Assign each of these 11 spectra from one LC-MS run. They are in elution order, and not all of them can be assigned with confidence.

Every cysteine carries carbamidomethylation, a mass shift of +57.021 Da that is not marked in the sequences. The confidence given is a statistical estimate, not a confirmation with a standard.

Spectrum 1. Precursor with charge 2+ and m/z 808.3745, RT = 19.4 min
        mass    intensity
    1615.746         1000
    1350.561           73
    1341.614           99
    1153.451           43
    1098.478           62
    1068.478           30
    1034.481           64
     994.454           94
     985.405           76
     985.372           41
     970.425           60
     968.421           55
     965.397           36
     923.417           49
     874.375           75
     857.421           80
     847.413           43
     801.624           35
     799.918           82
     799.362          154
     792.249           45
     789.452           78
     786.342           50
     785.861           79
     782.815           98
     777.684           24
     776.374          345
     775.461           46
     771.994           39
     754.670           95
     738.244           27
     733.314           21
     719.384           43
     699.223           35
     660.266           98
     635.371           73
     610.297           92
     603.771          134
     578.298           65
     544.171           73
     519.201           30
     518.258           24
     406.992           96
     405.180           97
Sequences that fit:
* M(ox)KELLSM(ox)EEMNTK (highly likely, 85%)
Calculated mass: 1614.7303 Da; Intensity explained: 26%; Bond coverage: 4 of 12; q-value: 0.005
Annotated peaks: 776.374 (prec-CH4SO(2+)); 799.362 (prec-H2O(2+)); 405.180 (b3); 994.454 (b8); 985.405 (y8); 1350.561 (b11-H2O); 1034.481 (y9-CH4SO); 1098.478 (y9); 847.413 (b7-H2O); 518.258 (b4); 733.314 (y6-H2O)

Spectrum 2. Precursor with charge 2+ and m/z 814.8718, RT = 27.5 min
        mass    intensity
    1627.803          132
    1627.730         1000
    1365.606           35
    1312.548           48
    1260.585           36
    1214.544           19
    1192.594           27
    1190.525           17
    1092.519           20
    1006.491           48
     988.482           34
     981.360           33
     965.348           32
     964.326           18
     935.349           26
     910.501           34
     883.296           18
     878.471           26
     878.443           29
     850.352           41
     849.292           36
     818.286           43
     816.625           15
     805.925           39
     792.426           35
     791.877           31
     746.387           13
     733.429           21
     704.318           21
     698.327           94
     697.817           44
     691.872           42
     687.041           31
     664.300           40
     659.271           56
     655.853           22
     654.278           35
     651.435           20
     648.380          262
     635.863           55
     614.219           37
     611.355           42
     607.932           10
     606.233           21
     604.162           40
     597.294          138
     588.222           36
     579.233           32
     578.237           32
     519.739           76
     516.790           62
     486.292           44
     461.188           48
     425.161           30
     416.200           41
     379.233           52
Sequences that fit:
* YASDWENDPTFKR (highly likely, 90%)
Calculated mass: 1627.7267 Da; Intensity explained: 13%; Bond coverage: 3 of 12; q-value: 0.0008
Annotated peaks: 648.380 (y5); 1006.491 (y8); 697.817 (y11(2+)); 988.482 (y8-H2O); 981.360 (b8); 964.326 (b8-NH3); 746.387 (y6-NH3)

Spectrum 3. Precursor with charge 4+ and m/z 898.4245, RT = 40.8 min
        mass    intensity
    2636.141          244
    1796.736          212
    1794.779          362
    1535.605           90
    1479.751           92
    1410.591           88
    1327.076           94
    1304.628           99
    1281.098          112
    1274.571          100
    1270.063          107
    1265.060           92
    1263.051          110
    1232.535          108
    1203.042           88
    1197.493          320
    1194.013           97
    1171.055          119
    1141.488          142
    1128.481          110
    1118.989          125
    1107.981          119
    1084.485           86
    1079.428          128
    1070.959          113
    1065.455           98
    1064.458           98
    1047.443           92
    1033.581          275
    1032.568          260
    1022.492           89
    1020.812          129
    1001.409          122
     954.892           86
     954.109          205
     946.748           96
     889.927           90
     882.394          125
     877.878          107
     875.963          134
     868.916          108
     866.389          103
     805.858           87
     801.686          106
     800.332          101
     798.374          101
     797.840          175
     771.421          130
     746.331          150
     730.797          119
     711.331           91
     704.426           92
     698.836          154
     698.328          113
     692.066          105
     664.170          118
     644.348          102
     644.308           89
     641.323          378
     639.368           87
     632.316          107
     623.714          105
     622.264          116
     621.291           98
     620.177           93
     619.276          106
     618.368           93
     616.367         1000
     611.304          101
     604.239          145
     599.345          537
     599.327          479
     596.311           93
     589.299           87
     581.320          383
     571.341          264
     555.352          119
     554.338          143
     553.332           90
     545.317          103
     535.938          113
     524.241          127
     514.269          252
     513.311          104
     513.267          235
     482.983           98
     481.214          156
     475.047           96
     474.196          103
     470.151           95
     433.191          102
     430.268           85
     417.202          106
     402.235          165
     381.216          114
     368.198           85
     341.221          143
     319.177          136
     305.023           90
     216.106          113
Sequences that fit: no peptide assigned

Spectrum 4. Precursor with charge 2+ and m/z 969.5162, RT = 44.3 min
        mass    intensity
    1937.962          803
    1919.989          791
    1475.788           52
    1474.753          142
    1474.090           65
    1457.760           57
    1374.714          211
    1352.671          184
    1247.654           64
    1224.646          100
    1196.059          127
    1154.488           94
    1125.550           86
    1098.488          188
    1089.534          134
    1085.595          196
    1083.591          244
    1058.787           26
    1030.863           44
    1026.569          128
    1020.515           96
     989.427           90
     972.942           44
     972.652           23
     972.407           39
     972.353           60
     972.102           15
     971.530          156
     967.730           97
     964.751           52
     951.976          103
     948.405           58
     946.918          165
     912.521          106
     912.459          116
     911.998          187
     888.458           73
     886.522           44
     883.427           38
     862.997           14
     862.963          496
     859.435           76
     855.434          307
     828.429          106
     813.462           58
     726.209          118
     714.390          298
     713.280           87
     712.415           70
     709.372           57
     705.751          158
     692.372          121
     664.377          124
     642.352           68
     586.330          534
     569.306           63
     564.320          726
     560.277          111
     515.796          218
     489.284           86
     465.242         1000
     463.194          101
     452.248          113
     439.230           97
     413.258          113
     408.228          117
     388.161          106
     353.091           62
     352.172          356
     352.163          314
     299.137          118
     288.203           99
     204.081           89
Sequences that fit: no reliable match

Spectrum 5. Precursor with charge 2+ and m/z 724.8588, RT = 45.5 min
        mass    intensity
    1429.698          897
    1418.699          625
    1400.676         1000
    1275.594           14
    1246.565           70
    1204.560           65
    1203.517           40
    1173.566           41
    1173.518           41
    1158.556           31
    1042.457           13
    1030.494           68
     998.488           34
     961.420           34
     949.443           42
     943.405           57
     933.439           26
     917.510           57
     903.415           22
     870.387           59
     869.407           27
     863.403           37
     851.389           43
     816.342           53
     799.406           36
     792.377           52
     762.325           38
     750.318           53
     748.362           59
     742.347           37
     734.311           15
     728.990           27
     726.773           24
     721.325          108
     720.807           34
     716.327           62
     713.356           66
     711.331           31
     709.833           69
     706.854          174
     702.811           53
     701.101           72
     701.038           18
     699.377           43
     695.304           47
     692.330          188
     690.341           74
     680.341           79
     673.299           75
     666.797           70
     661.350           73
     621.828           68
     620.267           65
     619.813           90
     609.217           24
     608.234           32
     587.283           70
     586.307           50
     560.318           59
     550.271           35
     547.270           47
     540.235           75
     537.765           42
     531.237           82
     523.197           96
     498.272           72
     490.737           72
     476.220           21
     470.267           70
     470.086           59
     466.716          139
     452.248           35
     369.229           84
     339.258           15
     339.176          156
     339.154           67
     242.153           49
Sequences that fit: no peptide assigned

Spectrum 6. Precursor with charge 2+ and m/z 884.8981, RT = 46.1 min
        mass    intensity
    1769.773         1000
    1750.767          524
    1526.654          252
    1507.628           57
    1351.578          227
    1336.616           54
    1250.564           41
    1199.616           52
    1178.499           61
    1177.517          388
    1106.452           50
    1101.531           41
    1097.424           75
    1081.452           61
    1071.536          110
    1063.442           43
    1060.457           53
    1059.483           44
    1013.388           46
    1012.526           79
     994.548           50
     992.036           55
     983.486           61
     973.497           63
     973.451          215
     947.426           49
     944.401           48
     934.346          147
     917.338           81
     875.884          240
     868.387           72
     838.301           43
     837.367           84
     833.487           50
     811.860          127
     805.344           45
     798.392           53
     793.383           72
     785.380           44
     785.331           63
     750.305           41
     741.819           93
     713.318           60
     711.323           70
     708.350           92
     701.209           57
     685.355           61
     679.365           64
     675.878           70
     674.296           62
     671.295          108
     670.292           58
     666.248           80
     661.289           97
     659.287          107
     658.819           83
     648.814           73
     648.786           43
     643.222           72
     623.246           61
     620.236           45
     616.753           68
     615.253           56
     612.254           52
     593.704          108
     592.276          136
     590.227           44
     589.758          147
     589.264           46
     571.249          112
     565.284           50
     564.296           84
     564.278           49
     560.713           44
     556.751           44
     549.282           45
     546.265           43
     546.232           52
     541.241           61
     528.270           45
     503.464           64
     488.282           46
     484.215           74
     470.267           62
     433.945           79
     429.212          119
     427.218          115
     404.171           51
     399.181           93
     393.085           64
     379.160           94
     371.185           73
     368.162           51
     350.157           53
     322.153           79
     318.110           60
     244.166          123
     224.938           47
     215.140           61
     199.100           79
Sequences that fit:
* EIWYPHGGFYCDPK (highly likely, 90%)
Calculated mass: 1767.7715 Da; Intensity explained: 18%; Bond coverage: 5 of 13; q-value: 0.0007
Annotated peaks: 1177.517 (y10); 1526.654 (y12); 875.884 (prec-H2O(2+)); 592.276 (b4); 811.860 (y13-NH3(2+)); 244.166 (y2); 429.212 (b3); 215.140 (a2); 1507.628 (b12-H2O); 564.278 (a4); 589.264 (y10(2+)); 1063.442 (y9-NH3); 1250.564 (b10)

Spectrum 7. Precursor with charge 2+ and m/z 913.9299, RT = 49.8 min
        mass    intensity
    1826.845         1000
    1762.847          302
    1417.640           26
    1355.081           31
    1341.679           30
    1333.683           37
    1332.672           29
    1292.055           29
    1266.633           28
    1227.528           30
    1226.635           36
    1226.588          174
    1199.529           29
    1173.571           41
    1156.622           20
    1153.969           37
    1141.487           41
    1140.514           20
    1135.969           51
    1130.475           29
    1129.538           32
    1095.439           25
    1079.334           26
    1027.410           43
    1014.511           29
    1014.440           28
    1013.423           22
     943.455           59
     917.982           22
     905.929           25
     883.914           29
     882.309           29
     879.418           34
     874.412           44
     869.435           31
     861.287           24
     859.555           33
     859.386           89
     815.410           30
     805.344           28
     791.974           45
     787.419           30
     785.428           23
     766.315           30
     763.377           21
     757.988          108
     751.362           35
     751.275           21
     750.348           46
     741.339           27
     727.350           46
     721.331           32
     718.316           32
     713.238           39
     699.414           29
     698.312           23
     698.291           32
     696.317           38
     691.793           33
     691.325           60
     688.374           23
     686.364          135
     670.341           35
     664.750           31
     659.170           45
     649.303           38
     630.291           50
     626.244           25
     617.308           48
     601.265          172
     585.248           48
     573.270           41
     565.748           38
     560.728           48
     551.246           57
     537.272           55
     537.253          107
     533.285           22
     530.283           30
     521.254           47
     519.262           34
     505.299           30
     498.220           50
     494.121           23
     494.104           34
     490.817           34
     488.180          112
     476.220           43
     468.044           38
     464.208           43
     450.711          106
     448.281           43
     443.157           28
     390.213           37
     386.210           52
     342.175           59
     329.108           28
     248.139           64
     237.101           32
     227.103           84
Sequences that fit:
* M(ox)PENLPDAQEPLWDR (almost certain, 99%)
Calculated mass: 1825.8305 Da; Intensity explained: 37%; Bond coverage: 9 of 14; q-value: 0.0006
Annotated peaks: 1826.845 (prec); 1226.588 (y10); 601.265 (b5); 686.364 (y5); 488.180 (b4); 943.455 (y7); 537.272 (b5-CH4SO); 727.350 (y12(2+)); 476.220 (y3); 573.270 (a5); 1141.487 (b10); 670.341 (y11(2+)); 1129.538 (y9); 815.410 (y6); 1014.511 (y8); 698.312 (b6)

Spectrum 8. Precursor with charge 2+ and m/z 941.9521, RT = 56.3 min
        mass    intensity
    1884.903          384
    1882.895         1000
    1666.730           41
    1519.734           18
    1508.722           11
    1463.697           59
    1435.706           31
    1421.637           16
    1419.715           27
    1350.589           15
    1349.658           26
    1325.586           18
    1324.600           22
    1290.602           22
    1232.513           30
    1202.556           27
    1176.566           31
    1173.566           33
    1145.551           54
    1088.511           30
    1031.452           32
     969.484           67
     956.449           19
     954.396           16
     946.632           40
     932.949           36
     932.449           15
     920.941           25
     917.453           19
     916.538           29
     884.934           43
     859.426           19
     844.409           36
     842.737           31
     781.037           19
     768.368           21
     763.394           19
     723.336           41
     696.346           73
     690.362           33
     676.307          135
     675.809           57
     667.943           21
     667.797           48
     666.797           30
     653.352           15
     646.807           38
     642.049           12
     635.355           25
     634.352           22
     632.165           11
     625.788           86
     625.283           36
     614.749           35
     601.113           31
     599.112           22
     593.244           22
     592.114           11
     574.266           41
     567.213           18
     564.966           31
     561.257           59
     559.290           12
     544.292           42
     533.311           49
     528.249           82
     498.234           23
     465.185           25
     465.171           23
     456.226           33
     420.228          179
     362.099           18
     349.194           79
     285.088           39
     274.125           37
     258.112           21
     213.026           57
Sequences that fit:
* DWYLQREEETLAMAK (highly likely, 90%)
Calculated mass: 1881.8931 Da; Intensity explained: 42%; Bond coverage: 6 of 14; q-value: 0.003
Annotated peaks: 1882.895 (prec); 420.228 (y4); 349.194 (y3); 1463.697 (b11); 675.809 (b10(2+)); 533.311 (y5); 723.336 (b11-H2O(2+)); 844.409 (b6-H2O); 932.949 (prec-H2O(2+)); 625.283 (b9(2+)); 666.797 (b10-H2O(2+)); 1232.513 (b9-NH3); 465.171 (b3); 634.352 (y6); 763.394 (y7); 1350.589 (b10)

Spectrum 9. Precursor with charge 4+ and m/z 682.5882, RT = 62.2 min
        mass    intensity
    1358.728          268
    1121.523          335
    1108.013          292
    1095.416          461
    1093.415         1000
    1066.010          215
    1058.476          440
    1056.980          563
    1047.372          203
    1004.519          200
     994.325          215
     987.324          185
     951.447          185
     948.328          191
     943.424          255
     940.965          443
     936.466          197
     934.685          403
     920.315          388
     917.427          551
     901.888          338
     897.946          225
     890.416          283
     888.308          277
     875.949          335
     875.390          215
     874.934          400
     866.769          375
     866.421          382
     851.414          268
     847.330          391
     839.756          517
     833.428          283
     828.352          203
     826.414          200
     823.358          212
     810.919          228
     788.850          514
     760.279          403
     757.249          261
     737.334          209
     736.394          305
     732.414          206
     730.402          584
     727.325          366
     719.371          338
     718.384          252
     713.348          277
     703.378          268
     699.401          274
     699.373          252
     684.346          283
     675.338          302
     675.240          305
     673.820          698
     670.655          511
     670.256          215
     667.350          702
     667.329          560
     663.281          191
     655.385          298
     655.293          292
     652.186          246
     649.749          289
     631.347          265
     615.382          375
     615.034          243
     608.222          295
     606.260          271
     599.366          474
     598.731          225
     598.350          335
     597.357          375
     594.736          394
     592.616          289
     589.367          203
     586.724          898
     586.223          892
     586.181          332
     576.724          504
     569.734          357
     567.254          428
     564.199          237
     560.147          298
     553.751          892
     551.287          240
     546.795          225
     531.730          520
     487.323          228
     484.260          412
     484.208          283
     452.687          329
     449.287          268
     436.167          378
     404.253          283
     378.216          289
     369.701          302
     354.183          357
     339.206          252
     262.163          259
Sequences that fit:
* M(ox)KELLSMEEMNTKDTSLDQLLNK (highly likely, 90%)
Calculated mass: 2726.3177 Da; Intensity explained: 13%; Bond coverage: 7 of 22
Annotated peaks: 730.402 (y6); 1056.980 (b18(2+)); 670.655 (y17(3+)); 866.421 (y15-H2O(2+)); 615.382 (y5); 727.325 (b12(2+)); 598.350 (y5-NH3); 736.394 (y13-H2O(2+)); 1358.728 (y12-NH3); 631.347 (b5); 718.384 (b6); 487.323 (y4); 810.919 (y14(2+))

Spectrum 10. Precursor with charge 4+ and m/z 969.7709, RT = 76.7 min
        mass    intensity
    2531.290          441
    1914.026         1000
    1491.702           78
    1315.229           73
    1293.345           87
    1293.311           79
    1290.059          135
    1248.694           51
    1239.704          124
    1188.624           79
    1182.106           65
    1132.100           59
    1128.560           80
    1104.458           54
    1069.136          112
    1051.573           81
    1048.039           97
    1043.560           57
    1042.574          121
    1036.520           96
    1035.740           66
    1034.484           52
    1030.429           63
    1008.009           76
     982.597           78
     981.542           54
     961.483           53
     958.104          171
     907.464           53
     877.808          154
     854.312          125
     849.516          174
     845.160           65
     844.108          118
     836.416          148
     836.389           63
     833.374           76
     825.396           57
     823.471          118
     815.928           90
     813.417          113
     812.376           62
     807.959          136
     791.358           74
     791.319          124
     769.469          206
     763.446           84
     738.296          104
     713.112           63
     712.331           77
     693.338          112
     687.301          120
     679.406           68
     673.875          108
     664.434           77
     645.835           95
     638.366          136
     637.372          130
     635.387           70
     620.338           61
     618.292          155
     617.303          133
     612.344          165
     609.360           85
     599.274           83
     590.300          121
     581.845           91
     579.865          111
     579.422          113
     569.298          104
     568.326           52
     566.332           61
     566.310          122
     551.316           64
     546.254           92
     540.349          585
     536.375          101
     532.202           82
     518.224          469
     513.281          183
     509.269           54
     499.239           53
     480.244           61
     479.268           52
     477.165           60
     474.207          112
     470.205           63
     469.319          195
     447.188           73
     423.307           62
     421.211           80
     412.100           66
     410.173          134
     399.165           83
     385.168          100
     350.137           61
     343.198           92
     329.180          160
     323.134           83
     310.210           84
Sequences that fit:
* LVPLIAGNAPWDVPADYAVPVVDYTDAATILDAPPKK (highly likely, 90%)
Calculated mass: 3875.0397 Da; Intensity explained: 31%; Bond coverage: 11 of 36; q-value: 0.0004
Annotated peaks: 1914.026 (y18); 540.349 (y5); 518.224 (int. PADYA); 469.319 (y4); 849.516 (b9); 637.372 (y6-H2O); 1239.704 (y12); 1042.574 (y20(2+)); 844.108 (y24(3+)); 536.375 (b5); 310.210 (b3); 399.165 (int. PWD); 982.597 (y9); 664.434 (b7); 447.188 (int. PADY); 470.205 (int. APWD); 350.137 (int. ADY); 566.332 (int. PLIAGN)

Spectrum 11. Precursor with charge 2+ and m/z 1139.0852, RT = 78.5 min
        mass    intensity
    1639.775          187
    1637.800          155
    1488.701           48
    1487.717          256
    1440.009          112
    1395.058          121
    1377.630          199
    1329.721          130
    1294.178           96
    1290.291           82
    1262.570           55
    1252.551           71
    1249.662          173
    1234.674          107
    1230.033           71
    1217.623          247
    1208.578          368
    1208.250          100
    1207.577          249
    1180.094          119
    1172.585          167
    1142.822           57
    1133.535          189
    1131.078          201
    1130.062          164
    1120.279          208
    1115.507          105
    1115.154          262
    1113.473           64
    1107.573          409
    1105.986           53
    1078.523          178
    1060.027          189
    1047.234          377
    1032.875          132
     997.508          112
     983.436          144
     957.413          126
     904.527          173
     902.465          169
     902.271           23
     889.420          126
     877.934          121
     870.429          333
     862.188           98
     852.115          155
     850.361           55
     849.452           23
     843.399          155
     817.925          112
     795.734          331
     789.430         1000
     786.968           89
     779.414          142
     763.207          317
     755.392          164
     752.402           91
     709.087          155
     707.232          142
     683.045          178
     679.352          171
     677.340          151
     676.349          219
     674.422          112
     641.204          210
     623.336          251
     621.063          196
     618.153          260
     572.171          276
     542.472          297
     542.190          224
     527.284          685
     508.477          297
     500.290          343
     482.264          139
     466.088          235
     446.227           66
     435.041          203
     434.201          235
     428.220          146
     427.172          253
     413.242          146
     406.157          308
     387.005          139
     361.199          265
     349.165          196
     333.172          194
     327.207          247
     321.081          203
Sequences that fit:
* NLAEVLDDSASM(ox)LLLTDVWR (almost certain, 99%)
Calculated mass: 2276.1358 Da; Intensity explained: 23%; Bond coverage: 11 of 19; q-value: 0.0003
Annotated peaks: 789.430 (y6); 527.284 (b5); 870.429 (b8); 361.199 (y2); 623.336 (b6-NH3); 676.349 (y5); 1249.662 (y10); 755.392 (b7); 1130.062 (prec-H2O(2+)); 1637.800 (y14); 413.242 (int. LAEV); 428.220 (b4); 1115.507 (b11); 1262.570 (b12); 1488.701 (b14)

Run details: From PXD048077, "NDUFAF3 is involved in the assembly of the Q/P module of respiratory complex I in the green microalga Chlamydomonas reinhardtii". The specimen is from Chlamydomonas reinhardtii. The study asks how mitochondrial complex I, including the ferredoxin bridge and carbonic anhydrase domain, is assembled in Chlamydomonas reinhardtii, focusing on the assembly factor NDUFAF3. Mitochondria from a strain with C-terminally 3xFLAG-tagged NDUFAF3 were used for anti-FLAG immunoprecipitations, compared with wild-type mitochondria. Protein G immunoprecipitations with or without TYKY antibodies were also run, and interacting proteins were identified by mass spectrometry. Purified mitochondria lysed in DDM/Triton buffer; FLAG or Protein G (anti-TYKY) immunoprecipitation; eluates reduced, alkylated, trypsin digested; nanoElute 2 on Aurora C18 column, 70 min gradient, TIMS-TOF Pro 2, DDA. Protease used: trypsin. Run on Q Exactive.